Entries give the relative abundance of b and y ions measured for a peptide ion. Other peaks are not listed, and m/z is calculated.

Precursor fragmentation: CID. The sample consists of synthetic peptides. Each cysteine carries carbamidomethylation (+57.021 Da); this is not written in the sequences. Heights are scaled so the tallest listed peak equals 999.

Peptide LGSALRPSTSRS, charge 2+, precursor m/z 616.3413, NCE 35
258.14;32 [b3]
329.18;48 [b4]
442.27;48 [b5]
450.23;16 [y4]
485.77;32 [b10²⁺]
487.77;63 [y9²⁺]
531.29;48 [y10²⁺]
537.26;48 [y5]
559.80;32 [y11²⁺]
563.82;587 [b11²⁺]
598.37;999 [b6]
634.32;507 [y6]
782.45;16 [b8]
883.50;48 [b9]
970.53;32 [b10]

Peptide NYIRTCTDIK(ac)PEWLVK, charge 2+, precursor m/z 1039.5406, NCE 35
359.27;30 [y3]
391.20;20 [b3]
545.34;110 [y4]
547.30;30 [b4]
569.27;10 [b9²⁺]
654.32;20 [b10²⁺]
702.85;10 [b11²⁺]
767.37;20 [b12²⁺]
771.44;420 [y6]
808.38;20 [b6]
844.45;160 [y13²⁺]
860.41;140 [b13²⁺]
900.99;50 [y14²⁺]
909.42;130 [b7]
916.95;130 [b14²⁺]
941.55;100 [y7]
966.49;100 [b15²⁺]
982.52;30 [y15²⁺]
1024.45;490 [b8]
1054.63;210 [y8]
1137.54;250 [b9]
1169.66;40 [y9]
1270.70;10 [y10]
1307.64;999 [b10]
1430.73;10 [y11]
1531.78;30 [y12]
1533.74;240 [b12]
1687.88;30 [y13]
1719.82;70 [b13]
1832.90;110 [b14]
1931.97;60 [b15]

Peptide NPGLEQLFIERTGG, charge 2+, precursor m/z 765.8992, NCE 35
234.11;11 [y3]
269.12;44 [b3]
382.21;44 [b4]
390.21;166 [y4]
446.75;11 [y8²⁺]
511.25;67 [b5]
519.25;311 [y5]
631.84;33 [y11²⁺]
632.34;377 [y6]
639.31;89 [b6]
649.35;389 [b11²⁺]
660.35;866 [y12²⁺]
699.87;355 [b12²⁺]
708.88;999 [y13²⁺]
728.38;178 [b13²⁺]
752.39;78 [b7]
779.40;433 [y7]
892.49;233 [y8]
899.46;178 [b8]
1012.55;166 [b9]
1020.55;189 [y9]
1141.59;122 [b10]
1149.59;233 [y10]
1262.67;78 [y11]
1297.69;67 [b11]
1319.70;67 [y12]

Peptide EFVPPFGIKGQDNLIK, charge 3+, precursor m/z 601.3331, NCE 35
277.12;21 [b2]
458.27;42 [y8²⁺]
508.28;21 [b9²⁺]
543.32;125 [y10²⁺]
665.38;208 [y12²⁺]
713.91;999 [y13²⁺]
715.36;208 [b13²⁺]
763.44;125 [y14²⁺]
771.90;42 [b14²⁺]
787.43;21 [y7]

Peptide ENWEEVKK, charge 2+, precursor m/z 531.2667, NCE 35
244.09;180 [b2]
275.21;280 [y2]
316.68;120 [y5²⁺]
374.28;430 [y3]
409.72;350 [y6²⁺]
430.17;70 [b3]
458.21;130 [b7²⁺]
466.75;779 [y7²⁺]
503.32;599 [y4]
559.21;60 [b4]
632.36;839 [y5]
688.26;130 [b5]
787.33;180 [b6]
818.44;999 [y6]
915.42;200 [b7]
932.48;40 [y7]

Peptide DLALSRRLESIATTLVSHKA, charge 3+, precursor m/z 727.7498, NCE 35
218.15;37 [y2]
355.21;37 [y3]
406.74;37 [b7²⁺]
428.75;37 [y8²⁺]
442.24;37 [y4]
527.80;111 [b9²⁺]
541.31;37 [y5]
571.32;74 [b10²⁺]
627.86;37 [b11²⁺]
654.39;74 [y6]
656.37;74 [b6]
663.38;74 [b12²⁺]
685.39;37 [y13²⁺]
713.90;111 [b13²⁺]
755.44;74 [y7]
764.43;148 [b14²⁺]
812.47;74 [b7]
820.97;222 [b15²⁺]
856.49;185 [y8]
870.50;629 [b16²⁺]
914.02;962 [b17²⁺]
925.56;74 [b8]
982.55;999 [b18²⁺]